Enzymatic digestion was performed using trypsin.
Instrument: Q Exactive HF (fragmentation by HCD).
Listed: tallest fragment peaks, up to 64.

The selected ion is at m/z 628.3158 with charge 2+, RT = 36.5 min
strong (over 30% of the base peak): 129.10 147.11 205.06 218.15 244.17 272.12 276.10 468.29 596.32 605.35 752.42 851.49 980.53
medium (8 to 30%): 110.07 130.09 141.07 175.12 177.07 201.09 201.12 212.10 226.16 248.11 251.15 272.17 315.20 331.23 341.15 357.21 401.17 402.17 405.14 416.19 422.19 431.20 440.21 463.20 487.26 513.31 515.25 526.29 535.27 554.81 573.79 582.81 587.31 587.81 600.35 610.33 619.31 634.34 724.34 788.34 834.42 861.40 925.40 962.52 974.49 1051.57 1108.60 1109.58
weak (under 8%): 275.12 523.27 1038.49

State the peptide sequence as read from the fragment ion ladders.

In neutral form, the 2+ precursor at m/z 628.3158 has a mass of 1254.617 Da.

Starting from water plus a proton (19.018), the y series reads from the C-terminus:
y1 147.11: +128.09 = K
y2 218.15: +71.04 = A
y3 331.23: +113.08 = L/I
y4 468.29: +137.06 = H
y5 605.35: +137.06 = H
y6 752.42: +147.07 = F
y7 851.49: +99.07 = V
y8 980.53: +129.04 = E
y9 1051.57: +71.04 = A
y10 1108.60: +57.03 = G
Spacing between the final y ion and MH+: 147.02 = M(+15.99)

b ladder (N-terminus first), start = proton (1.007):
b2 205.06: +204.05 = a gap, perhaps G + M(+15.99)
b3 276.10: +71.04 = A
b4 405.14: +129.04 = E
b? 788.34: +383.20 = a gap that this step does not resolve
b? 925.40: +137.06 = H
b? 1038.49: +113.09 = L/I
Whole peptide (MH+, less water) minus the last b ion: 199.12 = a gap, perhaps A + K

M[Oxidation]GAEVFHHLAK is the matched peptide, and its calculated mass is 1254.618 Da. The ladders do not distinguish L from I.

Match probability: 0.99
Fragment ions: 110.07 imm H, 129.10 y1-H2O, 130.09 y1-NH3, 141.07 b2-CH4SO, 147.11 y1, 177.07 a2, 201.09 int AE, 201.12 y2-NH3, 205.06 b2, 212.10 b3-CH4SO, 218.15 y2, 248.11 a3, 251.15 int HL, 275.12 int HH, 276.10 b3, 331.23 y3, 341.15 b4-CH4SO, 405.14 b4, 422.19 int FHH, 440.21 b5-CH4SO, 463.20 b8++, 468.29 y4, 526.29 y9++, 535.27 int FHHL, 596.32 precursor-CH4SO++, 605.35 y5, 619.31 precursor-H2O++, 724.34 b7-CH4SO, 752.42 y6, 788.34 b7, 851.49 y7, 861.40 b8-CH4SO, 925.40 b8, 962.52 y8-H2O, 980.53 y8, 1038.49 b9, 1051.57 y9, 1108.60 y10